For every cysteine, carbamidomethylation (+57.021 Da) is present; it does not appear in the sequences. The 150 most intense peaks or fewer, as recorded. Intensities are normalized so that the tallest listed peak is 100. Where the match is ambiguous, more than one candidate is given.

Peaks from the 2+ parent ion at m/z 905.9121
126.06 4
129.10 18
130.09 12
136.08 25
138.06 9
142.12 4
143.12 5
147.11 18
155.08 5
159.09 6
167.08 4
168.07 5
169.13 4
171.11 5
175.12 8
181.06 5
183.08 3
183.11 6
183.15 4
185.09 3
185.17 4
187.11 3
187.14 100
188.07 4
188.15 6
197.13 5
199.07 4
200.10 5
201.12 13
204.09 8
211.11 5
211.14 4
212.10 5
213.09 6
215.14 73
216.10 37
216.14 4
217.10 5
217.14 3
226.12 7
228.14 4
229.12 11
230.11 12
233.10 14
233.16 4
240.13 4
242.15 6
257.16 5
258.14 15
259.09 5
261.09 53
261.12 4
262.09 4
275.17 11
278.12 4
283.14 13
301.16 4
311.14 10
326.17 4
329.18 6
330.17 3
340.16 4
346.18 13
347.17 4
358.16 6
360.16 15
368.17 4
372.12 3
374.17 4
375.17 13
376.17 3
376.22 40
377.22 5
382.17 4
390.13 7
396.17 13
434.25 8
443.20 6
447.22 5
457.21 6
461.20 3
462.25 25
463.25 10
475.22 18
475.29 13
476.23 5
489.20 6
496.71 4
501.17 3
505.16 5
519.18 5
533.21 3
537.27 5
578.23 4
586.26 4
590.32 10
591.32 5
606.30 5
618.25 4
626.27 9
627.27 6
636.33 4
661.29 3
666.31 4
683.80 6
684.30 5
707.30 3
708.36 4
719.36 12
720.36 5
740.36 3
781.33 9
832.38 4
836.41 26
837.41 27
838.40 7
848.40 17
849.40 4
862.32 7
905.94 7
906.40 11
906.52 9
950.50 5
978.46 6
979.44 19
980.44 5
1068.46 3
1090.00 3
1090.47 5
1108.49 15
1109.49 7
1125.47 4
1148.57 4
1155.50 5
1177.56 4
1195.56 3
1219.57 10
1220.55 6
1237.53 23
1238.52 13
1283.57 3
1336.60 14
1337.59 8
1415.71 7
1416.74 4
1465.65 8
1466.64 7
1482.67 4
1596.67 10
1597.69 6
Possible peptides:
1. TIMEVEEMEEDVTQK [0.99]
Elemental formula: C74H123N17O31S2; Calculated monoisotopic mass: 1809.8012 Da; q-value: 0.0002; Protein match: Vacuolar protein sorting-associated protein 13 (vps-13a, Q94010); Taxon: Caenorhabditis elegans; Order not shown by the fragments: T1-I2
What each peak is:
129.10 → y1-H2O
130.09 → y1-NH3
147.11 → y1
183.11 → internal VT-H2O
187.14 → a2
188.15 → a2 isotope
197.13 → b2-H2O
201.12 → internal VT
211.11 → internal EV-H2O
212.10 → internal TQ-H2O
215.14 → b2
216.14 → b2 isotope
229.12 → internal EV
230.11 → internal TQ
233.10 → internal ME-CO
257.16 → y2-H2O
258.14 → y2-NH3
259.09 → internal EE
261.09 → internal ME
262.09 → internal ME isotope
275.17 → y2
329.18 → internal VTQ
346.18 → b3
358.16 → internal EVE
360.16 → internal MEV
372.12 → internal EEM-H2O
374.17 → internal IME
376.22 → y3
377.22 → y3 isotope
390.13 → internal EEM
447.22 → a4
457.21 → b4-H2O
475.22 → b4
475.29 → y4
476.23 → b4 isotope
489.20 → internal MEVE
519.18 → internal EEME
590.32 → y5
719.36 → y6
832.38 → b7
848.40 → y7
849.40 → y7 isotope
979.44 → y8
980.44 → y8 isotope
1090.47 → y9-H2O
1108.49 → y9
1109.49 → y9 isotope
1237.53 → y10
1336.60 → y11
1337.59 → y11 isotope
1465.65 → y12
1596.67 → y13

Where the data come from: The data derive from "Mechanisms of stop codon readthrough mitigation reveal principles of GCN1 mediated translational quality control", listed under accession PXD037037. The study's record names Caenorhabditis elegans and Homo sapiens. Enzymatic digestion was performed using trypsin. Mass spectrometer: Q Exactive HF. Fragmentation method: HCD.